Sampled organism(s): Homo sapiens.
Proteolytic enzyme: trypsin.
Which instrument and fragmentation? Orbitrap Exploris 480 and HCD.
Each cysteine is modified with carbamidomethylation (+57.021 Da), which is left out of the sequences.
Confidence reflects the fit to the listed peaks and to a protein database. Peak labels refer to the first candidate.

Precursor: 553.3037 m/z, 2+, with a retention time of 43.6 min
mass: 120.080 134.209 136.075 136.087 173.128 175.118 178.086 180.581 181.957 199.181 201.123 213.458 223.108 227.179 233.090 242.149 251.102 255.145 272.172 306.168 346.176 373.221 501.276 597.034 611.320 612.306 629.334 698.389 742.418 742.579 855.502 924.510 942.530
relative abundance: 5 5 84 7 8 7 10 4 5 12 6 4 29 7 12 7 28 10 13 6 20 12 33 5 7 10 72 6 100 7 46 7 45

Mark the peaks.
136.075	immonium Y
173.128	internal SI-CO
175.118	y_1
201.123	internal SI
223.108	a_2
233.090	b_2-H2O
242.149	internal LQ
251.102	b_2
255.145	y_2-NH3
272.172	y_2
306.168	y_5-H2O²⁺
346.176	b_3-H2O
373.221	y_3
501.276	y_4
611.320	y_5-H2O
612.306	y_5-NH3
629.334	y_5
742.418	y_6
855.502	y_7
942.530	y_8

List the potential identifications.
1. YSILQQTPR - 99%

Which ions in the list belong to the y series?
y1, y2, y3, y4, y5, y6, y7 and y8.

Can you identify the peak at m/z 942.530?
m/z 942.530 is assigned as y_8, that is, the last 8 residues (SILQQTPR), charge 1+.

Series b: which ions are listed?
b2.